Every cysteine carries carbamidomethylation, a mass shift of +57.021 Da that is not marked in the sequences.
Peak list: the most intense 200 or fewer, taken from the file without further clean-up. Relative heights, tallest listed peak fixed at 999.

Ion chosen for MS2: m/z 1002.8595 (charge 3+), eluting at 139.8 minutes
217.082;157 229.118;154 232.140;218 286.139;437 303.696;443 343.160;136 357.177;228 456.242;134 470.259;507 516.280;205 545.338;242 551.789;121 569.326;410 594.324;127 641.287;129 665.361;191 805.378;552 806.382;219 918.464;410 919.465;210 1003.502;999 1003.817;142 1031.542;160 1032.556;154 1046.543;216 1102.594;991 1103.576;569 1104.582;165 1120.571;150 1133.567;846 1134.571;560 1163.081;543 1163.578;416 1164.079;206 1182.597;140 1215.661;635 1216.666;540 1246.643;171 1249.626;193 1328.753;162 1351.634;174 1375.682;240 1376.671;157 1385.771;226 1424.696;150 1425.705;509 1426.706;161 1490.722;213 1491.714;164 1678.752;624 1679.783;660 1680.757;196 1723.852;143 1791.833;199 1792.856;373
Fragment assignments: internal DI at 229.12, y2 at 232.14, internal LQD at 357.18, internal LQDI at 470.26, b8²⁺ at 516.28, y5 at 545.34, b9²⁺ at 551.79, b6 at 805.38, b6 isotope at 806.38, b7 at 918.46, b7 isotope at 919.47, b8 at 1031.54, y9 at 1046.54, b9 at 1102.59, y10 at 1133.57, y10 isotope at 1134.57, b10 at 1215.66, b10 isotope at 1216.67, y11 at 1246.64, b11 at 1328.75, y12 at 1375.68, b12 at 1385.77, y13 at 1490.72, y13 isotope at 1491.71, y15 at 1678.75, y16 at 1791.83
Suggested sequence: YRELQDIIAILGMDELSDEEKTLVGR, 90%
PTMs: none
Formula: C130H216N34O45S
Calculated monoisotopic mass: 3005.5380 Da
Error: +6.2 ppm
Bond coverage: 14 of 25
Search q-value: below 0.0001

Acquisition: The sample material stems from Streptococcus mutans serotype C. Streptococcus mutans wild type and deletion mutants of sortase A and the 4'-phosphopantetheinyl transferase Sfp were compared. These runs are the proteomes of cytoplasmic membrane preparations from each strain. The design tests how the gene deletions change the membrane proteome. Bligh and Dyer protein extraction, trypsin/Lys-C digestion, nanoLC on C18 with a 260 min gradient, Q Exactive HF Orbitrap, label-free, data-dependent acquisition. Recorded for this sample: material: cytoplasmic membrane; medium: Terleckyj defined medium; genotype: sfp deletion. The enzyme used for digestion was trypsin. MS instrument: Q Exactive HF.